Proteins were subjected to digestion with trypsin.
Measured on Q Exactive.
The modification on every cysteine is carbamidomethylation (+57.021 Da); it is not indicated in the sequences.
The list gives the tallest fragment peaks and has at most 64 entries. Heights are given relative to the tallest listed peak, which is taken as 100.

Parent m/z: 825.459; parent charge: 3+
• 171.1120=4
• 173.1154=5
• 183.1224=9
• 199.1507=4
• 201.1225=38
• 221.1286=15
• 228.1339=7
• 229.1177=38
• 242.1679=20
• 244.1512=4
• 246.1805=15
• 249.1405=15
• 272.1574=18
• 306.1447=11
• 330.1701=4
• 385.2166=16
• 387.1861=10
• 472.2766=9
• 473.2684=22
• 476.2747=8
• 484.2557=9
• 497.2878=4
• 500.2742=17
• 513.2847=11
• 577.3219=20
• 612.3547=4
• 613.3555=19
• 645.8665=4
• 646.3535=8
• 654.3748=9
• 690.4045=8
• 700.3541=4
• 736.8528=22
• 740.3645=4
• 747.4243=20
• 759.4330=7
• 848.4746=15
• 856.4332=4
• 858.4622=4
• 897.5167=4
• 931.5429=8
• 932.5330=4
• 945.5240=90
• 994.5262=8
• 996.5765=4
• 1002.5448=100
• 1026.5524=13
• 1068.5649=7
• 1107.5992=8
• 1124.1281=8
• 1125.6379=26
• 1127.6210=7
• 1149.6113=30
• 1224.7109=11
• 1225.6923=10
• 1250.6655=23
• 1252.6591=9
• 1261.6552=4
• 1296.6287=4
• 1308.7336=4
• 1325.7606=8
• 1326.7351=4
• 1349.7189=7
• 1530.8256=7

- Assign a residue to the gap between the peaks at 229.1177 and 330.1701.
  Measured gap 101.0524 versus residue mass 101.0477: a match to threonine (T).

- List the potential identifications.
  VETGILKPGMVVTFGPTGLTTEVK
Est. probability: 0.99

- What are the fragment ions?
  246.1805 y2; 476.2747 y4; 577.3219 y5; 690.4045 y6; 747.4243 y7; 848.4746 y8; 945.5240 y9; 473.2684 y9²⁺; 1002.5448 y10; 1149.6113 y11; 1250.6655 y12; 1349.7189 y13; 229.1177 b2; 330.1701 b3; 387.1861 b4; 500.2742 b5; 613.3555 b6; 1026.5524 b10; 1125.6379 b11; 1224.7109 b12; 1325.7606 b13; 858.4622 y17-H2O²⁺; 1308.7336 b13-NH3; 654.3748 b13-H2O²⁺; 201.1225 a2; 472.2766 a5; 171.1120 GI internal; 306.1447 TFG internal